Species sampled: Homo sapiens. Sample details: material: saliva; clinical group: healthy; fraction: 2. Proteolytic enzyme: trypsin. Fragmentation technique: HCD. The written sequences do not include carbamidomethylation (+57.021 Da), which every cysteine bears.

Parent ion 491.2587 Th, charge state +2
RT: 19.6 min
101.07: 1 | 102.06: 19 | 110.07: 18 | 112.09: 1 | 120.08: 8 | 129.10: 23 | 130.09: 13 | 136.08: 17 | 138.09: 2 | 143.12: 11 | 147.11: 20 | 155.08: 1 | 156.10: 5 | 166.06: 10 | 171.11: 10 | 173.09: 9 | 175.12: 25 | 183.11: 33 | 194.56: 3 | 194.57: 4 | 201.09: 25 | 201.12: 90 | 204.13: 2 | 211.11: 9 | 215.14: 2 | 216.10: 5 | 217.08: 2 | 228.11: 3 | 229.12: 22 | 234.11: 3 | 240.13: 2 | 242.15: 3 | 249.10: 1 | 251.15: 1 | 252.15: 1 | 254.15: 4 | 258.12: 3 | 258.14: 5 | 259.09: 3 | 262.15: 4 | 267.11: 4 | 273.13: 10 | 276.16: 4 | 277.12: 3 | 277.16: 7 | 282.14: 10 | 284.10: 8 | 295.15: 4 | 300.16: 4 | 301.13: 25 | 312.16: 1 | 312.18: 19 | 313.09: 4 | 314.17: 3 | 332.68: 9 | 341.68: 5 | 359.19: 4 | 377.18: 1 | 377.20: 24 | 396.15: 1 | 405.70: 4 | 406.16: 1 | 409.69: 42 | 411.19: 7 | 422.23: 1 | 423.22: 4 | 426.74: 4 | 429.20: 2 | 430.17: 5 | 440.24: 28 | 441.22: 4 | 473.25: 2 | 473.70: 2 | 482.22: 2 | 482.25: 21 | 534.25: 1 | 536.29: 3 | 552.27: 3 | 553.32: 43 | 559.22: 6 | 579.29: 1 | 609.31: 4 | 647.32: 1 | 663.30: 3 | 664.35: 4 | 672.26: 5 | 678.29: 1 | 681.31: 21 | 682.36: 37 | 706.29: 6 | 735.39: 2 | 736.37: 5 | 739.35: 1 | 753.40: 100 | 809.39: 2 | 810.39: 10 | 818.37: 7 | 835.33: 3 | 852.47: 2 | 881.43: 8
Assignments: 753.40: y6, 201.12: a2, 553.32: y4, 682.36: y5, 440.24: y3, 175.12: y1, 201.09: internal AE, 377.20: y6++, 229.12: b2, 482.25: p-H2O++, 102.06: a1, 312.18: y2, 110.07: imm(H), 143.12: internal VA-CO, 171.11: internal VA, 282.14: b3-H2O, 211.11: b2-H2O, 332.68: y5-H2O++, 173.09: internal AE-CO, 411.19: b4-H2O, 277.16: y4++, 341.68: y5++, 736.37: y6-NH3, 426.74: y7++, 300.16: b3, 664.35: y5-H2O, 295.15: y2-NH3, 314.17: internal AEL, 242.15: internal LQ, 536.29: y4-NH3, 852.47: y7, 429.20: b4, 735.39: y6-H2O, 101.07: imm(Q), 422.23: y3-H2O, 112.09: imm(R-NH3)
Possible peptides: {"EVAELQHR": "confident, 99%"}
Modified residues: none | Formula: C41H68N14O14 | Calculated monoisotopic mass: 980.5039 Da | Precursor mass error: -1.1 ppm | Matched intensity: 60% | Protein match: Protein Hook homolog 2 (HOOK2, Q96ED9) | Protein positions: 272-279 | Neutral mass: 980.503 Da | Residues the ladder does not order: none